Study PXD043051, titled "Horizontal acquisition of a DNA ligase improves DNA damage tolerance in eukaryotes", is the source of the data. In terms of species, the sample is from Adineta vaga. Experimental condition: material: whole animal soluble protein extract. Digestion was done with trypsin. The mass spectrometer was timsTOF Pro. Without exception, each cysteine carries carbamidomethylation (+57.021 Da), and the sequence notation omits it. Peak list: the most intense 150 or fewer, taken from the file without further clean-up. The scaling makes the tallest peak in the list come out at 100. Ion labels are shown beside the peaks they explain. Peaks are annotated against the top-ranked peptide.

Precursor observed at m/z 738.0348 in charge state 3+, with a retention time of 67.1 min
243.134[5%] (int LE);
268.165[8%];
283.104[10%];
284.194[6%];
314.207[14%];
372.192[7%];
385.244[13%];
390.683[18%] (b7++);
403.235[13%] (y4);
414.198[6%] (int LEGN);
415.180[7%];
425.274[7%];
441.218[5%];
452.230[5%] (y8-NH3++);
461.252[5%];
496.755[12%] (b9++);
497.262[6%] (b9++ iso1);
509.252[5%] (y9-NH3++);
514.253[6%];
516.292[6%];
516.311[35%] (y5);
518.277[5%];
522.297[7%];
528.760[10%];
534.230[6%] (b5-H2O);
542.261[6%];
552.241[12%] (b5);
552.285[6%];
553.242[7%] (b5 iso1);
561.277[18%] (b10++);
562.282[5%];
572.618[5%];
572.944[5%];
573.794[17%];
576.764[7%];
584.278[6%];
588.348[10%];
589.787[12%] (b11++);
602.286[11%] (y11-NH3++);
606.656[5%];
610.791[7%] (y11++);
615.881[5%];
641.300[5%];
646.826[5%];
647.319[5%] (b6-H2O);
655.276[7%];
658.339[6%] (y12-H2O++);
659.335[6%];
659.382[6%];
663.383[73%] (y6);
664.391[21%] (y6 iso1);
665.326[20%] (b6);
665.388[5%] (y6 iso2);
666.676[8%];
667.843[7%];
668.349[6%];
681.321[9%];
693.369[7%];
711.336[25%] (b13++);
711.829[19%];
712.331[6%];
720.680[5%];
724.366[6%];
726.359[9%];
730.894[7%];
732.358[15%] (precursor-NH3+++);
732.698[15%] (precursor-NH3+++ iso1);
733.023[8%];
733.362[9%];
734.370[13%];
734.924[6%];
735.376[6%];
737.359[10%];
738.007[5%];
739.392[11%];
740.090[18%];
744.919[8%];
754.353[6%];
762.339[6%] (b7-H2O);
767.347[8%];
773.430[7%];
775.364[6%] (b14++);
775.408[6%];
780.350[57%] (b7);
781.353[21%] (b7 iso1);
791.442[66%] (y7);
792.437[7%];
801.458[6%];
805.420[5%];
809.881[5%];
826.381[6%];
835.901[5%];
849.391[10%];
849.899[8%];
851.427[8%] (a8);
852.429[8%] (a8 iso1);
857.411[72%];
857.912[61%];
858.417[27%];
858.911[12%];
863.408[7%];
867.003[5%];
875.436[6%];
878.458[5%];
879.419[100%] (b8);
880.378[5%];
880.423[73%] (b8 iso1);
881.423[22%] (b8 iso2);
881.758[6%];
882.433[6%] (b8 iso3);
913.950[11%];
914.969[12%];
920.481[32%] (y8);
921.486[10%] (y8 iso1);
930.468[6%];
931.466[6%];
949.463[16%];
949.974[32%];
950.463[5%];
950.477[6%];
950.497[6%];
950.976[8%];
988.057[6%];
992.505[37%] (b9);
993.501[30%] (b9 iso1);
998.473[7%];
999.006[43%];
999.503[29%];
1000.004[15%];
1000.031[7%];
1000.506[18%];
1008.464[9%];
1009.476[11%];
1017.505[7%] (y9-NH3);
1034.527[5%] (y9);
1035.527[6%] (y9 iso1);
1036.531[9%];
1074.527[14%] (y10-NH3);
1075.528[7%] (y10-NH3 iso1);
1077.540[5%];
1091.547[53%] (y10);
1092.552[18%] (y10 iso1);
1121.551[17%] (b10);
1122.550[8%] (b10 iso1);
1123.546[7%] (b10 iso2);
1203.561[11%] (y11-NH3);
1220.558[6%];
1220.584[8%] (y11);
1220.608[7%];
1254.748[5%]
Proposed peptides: {"LGEHN(deam)IDVLEGNEQFINAAK": 0.95}
Mass error: +0.8 ppm; Bond coverage: 12 of 19; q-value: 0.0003; From protein: Trypsin (P00761); Precursor neutral mass: 2211.083 Da; Order taken from the database: L1-N5, N17-K20